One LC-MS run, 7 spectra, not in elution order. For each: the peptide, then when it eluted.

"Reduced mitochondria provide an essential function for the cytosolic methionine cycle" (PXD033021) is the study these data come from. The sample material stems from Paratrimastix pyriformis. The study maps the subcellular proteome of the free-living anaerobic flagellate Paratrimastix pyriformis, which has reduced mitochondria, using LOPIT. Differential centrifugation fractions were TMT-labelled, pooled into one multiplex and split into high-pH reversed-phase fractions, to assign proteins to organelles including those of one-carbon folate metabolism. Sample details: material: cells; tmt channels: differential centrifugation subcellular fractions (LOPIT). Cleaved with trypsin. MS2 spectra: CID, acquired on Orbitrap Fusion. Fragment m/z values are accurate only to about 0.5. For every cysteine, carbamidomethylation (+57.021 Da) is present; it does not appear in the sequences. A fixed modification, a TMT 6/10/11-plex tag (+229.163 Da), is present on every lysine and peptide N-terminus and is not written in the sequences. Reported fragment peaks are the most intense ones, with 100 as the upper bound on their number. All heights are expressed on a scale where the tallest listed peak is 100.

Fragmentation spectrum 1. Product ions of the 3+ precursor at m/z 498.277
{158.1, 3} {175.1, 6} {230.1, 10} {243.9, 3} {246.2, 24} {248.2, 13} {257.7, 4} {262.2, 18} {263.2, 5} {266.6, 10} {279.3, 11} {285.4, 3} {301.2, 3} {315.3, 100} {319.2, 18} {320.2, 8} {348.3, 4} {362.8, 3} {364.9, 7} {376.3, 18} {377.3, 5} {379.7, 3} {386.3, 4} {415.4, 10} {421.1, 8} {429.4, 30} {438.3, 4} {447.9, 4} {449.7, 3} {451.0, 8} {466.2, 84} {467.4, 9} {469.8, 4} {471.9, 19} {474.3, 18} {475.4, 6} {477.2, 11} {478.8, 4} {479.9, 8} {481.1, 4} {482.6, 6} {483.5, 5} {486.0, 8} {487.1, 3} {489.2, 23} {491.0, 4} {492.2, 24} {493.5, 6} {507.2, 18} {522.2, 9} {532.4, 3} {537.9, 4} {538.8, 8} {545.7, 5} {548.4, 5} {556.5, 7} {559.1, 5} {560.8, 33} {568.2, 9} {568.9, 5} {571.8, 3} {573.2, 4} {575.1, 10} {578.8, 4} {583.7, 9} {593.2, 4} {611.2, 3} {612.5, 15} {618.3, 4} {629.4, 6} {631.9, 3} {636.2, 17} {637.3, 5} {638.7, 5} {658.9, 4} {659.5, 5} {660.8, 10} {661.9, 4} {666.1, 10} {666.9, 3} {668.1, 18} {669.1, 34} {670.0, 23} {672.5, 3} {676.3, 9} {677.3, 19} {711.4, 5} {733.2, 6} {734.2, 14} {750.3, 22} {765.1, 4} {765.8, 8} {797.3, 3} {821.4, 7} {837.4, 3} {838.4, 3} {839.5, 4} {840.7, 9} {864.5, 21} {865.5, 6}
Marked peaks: [(315.3, "b3(2+)"), (376.3, "y1"), (377.3, "y1 isotope"), (386.3, "b1"), (429.4, "b5(2+)"), (507.2, "y2"), (629.4, "b3"), (636.2, "y3"), (637.3, "y3 isotope"), (864.5, "y5"), (865.5, "y5 isotope")]
ID: RQDVEEMK
Assignment confidence: very strong
RT (min): 49.6

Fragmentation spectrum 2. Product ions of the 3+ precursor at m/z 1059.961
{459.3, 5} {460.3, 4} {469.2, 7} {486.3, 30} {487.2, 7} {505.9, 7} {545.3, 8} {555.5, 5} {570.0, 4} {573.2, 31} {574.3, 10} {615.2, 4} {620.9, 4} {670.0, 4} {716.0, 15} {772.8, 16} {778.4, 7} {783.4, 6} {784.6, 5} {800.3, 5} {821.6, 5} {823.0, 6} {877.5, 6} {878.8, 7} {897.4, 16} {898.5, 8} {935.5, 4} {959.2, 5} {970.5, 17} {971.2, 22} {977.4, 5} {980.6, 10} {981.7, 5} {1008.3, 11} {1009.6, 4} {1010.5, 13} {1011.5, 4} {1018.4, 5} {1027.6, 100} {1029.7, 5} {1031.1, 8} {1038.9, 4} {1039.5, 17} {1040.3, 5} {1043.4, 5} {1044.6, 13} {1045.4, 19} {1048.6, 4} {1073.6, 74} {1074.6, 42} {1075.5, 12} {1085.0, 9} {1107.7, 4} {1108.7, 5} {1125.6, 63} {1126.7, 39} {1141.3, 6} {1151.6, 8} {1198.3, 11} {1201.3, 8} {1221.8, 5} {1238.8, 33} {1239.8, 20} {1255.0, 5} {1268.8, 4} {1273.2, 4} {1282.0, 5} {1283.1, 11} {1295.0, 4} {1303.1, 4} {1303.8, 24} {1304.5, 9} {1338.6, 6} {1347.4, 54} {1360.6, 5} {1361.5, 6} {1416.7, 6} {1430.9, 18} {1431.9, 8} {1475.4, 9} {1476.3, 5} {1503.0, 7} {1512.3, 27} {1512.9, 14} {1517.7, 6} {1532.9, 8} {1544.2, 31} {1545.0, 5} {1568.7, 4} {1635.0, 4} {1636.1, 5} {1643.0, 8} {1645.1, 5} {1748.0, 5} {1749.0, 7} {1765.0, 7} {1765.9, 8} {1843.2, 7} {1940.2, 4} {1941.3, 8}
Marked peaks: [(459.3, "b2"), (486.3, "y4"), (487.2, "y4 isotope"), (545.3, "a3"), (573.2, "b3"), (574.3, "b3 isotope"), (716.0, "y10(2+)"), (772.8, "y11(2+)"), (778.4, "y6"), (783.4, "b5"), (877.5, "y7"), (878.8, "y13(2+)"), (897.4, "b6"), (898.5, "b6 isotope"), (970.5, "y15(2+)"), (1010.5, "b7"), (1011.5, "b7 isotope"), (1027.6, "y16(2+)"), (1044.6, "b15-18(2+) or b15-17(2+)"), (1073.6, "y9"), (1074.6, "y9 isotope"), (1085.0, "y17(2+)"), (1107.7, "b8-18"), (1108.7, "b8-17"), (1125.6, "b8"), (1126.7, "b8 isotope"), (1141.3, "y18(2+)"), (1151.6, "b17(2+)"), (1198.3, "y19(2+)"), (1221.8, "b9-17"), (1238.8, "b9"), (1239.8, "b9 isotope"), (1255.0, "y20(2+)"), (1360.6, "y22(2+)"), (1430.9, "y10"), (1431.9, "y10 isotope"), (1544.2, "y11"), (1545.0, "y11 isotope"), (1635.0, "b13"), (1636.1, "b13 isotope"), (1643.0, "y12"), (1748.0, "b14"), (1843.2, "y14"), (1940.2, "y15")]
ID: TQNPLNLDLPSLVLKPVVYEPLTR
Assignment confidence: very strong
RT (min): 158.9

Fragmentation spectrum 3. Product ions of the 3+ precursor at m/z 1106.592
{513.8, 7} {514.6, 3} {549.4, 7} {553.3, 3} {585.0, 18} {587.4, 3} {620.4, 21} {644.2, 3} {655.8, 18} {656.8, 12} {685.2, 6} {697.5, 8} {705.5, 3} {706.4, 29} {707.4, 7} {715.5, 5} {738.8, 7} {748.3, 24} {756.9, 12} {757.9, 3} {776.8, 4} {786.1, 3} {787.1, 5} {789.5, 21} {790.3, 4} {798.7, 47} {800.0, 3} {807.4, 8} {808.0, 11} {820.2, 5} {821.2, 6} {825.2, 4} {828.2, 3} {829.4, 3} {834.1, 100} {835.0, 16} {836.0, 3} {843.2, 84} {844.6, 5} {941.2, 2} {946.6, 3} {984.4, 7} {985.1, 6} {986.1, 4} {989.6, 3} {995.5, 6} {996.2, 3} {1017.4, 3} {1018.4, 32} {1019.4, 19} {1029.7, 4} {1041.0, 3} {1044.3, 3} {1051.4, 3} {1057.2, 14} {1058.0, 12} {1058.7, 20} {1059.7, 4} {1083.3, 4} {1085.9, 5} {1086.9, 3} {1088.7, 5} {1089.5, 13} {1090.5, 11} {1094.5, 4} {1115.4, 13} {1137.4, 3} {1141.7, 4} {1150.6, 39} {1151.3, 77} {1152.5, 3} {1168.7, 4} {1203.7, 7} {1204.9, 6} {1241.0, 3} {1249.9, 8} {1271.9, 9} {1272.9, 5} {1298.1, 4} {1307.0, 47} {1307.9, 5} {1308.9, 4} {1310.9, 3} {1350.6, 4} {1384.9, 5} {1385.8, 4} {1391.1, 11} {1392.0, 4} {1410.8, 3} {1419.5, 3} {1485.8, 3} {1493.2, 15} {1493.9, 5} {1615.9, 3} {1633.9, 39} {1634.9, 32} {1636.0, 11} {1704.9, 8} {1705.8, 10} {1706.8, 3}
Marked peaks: [(585.0, "b8(2+)"), (587.4, "b1"), (620.4, "b9(2+)"), (655.8, "b10(2+)"), (706.4, "y7"), (707.4, "y7 isotope"), (756.9, "b12(2+)"), (834.1, "b14-18(2+)"), (843.2, "b14(2+)"), (1018.4, "y10"), (1019.4, "y10 isotope"), (1089.5, "y11"), (1090.5, "y11 isotope"), (1115.4, "b18(2+)"), (1150.6, "b19(2+)"), (1168.7, "b8"), (1249.9, "b21(2+)"), (1307.0, "b22(2+)"), (1310.9, "b10"), (1350.6, "y13"), (1391.1, "b24(2+)"), (1493.2, "b26(2+)"), (1633.9, "y15"), (1634.9, "y15 isotope"), (1704.9, "y16"), (1705.8, "y16 isotope")]
ID: KAEPAAAAAATTTAPWFNAPTNPAGFTTL
Assignment confidence: very strong
RT (min): 146.6

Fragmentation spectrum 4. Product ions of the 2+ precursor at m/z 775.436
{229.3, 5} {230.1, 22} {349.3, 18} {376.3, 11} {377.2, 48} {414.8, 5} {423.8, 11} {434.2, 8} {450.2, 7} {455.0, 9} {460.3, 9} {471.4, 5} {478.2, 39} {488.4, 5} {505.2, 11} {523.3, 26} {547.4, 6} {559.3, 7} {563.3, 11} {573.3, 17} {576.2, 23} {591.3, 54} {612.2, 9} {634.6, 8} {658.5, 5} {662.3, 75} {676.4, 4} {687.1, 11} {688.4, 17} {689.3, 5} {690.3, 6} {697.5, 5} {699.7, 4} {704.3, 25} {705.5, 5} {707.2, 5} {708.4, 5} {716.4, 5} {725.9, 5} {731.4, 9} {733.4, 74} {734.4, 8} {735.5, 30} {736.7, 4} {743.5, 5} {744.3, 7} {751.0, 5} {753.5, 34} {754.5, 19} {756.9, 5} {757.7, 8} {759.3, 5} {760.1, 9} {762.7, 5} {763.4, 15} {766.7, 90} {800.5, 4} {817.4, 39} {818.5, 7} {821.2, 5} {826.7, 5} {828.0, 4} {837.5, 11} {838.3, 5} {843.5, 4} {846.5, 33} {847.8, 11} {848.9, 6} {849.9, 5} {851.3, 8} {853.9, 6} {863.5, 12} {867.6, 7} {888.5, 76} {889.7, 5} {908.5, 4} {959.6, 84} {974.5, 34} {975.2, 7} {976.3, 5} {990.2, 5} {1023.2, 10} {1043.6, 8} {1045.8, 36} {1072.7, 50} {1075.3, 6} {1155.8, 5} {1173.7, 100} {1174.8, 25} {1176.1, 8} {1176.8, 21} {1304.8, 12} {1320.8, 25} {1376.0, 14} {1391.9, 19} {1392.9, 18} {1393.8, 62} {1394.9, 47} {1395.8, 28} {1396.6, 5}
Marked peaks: [(349.3, "a1"), (377.2, "b1"), (450.2, "a2"), (460.3, "b2-18"), (478.2, "b2"), (505.2, "y4"), (559.3, "y5-17"), (563.3, "a3"), (573.3, "b3-18"), (576.2, "y5"), (591.3, "b3"), (662.3, "b4"), (704.3, "y6"), (733.4, "b5"), (734.4, "b5 isotope"), (766.7, "parent-18(2+)"), (817.4, "y7"), (846.5, "b6"), (888.5, "y8"), (889.7, "y8 isotope"), (959.6, "y9"), (974.5, "b7"), (1072.7, "y10"), (1173.7, "y11"), (1174.8, "y11 isotope"), (1176.8, "b9"), (1304.8, "b10")]
ID: FTLAALQAMQAR
Assignment confidence: strong
RT (min): 125.6

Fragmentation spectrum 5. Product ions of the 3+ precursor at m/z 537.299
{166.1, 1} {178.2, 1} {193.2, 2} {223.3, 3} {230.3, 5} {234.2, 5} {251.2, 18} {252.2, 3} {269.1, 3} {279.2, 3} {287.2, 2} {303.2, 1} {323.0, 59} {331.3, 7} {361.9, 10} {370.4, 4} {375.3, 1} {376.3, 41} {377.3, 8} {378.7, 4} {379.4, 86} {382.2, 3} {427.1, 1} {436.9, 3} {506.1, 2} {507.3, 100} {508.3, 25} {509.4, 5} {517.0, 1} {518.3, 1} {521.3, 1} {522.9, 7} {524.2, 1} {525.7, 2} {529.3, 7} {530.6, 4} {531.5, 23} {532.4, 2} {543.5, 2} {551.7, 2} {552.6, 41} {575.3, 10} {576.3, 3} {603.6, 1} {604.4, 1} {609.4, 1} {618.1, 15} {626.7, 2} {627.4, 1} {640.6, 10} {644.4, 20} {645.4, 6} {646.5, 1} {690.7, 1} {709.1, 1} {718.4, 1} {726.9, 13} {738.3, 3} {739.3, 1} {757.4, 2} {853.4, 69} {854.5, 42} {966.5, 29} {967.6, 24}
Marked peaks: [(331.3, "b1"), (376.3, "y1"), (377.3, "y1 isotope"), (379.4, "y4(2+)"), (436.9, "y5(2+)"), (507.3, "y2"), (508.3, "y2 isotope"), (531.5, "parent-18(3+)"), (552.6, "b7(2+)"), (575.3, "b3"), (576.3, "b3 isotope"), (618.1, "b8(2+)"), (640.6, "y8(2+)"), (644.4, "y3"), (645.4, "y3 isotope"), (738.3, "b4"), (739.3, "b4 isotope"), (757.4, "y4"), (853.4, "b5"), (854.5, "b5 isotope"), (966.5, "b6")]
ID: TPFYDLHMK
Assignment confidence: very strong
RT (min): 94.2

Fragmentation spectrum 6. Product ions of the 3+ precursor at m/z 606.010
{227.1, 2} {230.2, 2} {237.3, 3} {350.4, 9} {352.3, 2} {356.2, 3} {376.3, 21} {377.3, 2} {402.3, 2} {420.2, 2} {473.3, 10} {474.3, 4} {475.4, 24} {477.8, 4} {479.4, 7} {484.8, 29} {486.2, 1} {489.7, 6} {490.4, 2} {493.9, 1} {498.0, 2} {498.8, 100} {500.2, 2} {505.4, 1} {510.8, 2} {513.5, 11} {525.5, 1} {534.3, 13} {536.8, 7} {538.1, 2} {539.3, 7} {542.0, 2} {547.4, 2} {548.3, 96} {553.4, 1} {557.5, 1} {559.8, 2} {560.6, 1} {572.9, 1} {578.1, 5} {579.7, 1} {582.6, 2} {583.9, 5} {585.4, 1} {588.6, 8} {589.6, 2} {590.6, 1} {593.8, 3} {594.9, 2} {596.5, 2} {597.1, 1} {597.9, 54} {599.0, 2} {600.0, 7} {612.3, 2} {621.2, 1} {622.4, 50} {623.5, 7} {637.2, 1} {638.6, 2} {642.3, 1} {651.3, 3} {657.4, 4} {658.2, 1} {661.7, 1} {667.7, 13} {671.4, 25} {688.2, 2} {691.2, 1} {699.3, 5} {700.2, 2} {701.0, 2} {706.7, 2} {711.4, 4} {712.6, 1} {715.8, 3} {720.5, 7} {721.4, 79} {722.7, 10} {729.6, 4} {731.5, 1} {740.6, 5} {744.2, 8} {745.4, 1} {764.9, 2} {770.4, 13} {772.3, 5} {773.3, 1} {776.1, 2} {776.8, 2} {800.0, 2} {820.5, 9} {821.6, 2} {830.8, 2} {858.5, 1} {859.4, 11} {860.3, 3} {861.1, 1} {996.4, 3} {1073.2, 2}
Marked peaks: [(376.3, "y1"), (377.3, "y1 isotope"), (475.4, "y2"), (479.4, "y6(2+)"), (498.8, "b6(2+)"), (536.8, "y7(2+)"), (539.3, "b7-18(2+)"), (548.3, "b7(2+)"), (597.9, "b8(2+)"), (622.4, "y3"), (623.5, "y3 isotope"), (671.4, "b9(2+)"), (721.4, "y4"), (820.5, "y5"), (821.6, "y5 isotope"), (859.4, "b5"), (860.3, "b5 isotope"), (996.4, "b6")]
ID: AQWEDHVVFVK
Assignment confidence: very strong
RT (min): 96.8

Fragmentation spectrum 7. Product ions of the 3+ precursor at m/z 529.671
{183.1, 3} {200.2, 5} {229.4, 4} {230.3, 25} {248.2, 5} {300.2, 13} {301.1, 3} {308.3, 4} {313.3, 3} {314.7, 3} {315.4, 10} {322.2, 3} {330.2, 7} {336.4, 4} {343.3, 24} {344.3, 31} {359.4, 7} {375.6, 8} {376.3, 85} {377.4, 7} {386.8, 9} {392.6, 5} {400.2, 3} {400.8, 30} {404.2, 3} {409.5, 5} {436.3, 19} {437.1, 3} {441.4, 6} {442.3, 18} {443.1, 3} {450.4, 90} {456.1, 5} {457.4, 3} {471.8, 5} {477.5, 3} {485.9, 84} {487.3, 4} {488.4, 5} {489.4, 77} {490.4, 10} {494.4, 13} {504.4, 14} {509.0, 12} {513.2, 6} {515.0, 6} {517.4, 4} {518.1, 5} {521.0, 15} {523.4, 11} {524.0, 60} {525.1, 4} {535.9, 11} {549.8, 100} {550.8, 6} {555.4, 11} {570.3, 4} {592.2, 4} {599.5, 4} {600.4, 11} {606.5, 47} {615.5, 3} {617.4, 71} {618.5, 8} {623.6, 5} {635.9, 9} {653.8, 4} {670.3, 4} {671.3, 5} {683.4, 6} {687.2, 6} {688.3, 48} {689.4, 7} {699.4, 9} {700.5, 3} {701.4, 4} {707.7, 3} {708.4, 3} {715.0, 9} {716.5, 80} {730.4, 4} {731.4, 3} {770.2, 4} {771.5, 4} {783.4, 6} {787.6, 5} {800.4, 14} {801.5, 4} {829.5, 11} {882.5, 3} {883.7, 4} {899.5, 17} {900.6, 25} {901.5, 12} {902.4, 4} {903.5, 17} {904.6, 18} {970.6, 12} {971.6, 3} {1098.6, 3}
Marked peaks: [(344.3, "b4(2+)"), (376.3, "y1"), (377.4, "y1 isotope"), (400.8, "b5(2+)"), (450.4, "b6(2+)"), (457.4, "b2"), (485.9, "b7(2+)"), (489.4, "y2"), (490.4, "y2 isotope"), (524.0, "parent-18(3+)"), (549.8, "b8(2+)"), (600.4, "y3-17"), (606.5, "b9(2+)"), (617.4, "y3"), (618.5, "y3 isotope"), (688.3, "y4"), (689.4, "y4 isotope"), (787.6, "y5"), (800.4, "b5"), (801.5, "b5 isotope"), (899.5, "b6"), (900.6, "y6"), (901.5, "y6 isotope"), (970.6, "b7"), (971.6, "b7 isotope"), (1098.6, "b8")]
ID: RATELVAQLK
Assignment confidence: very strong
RT (min): 81.0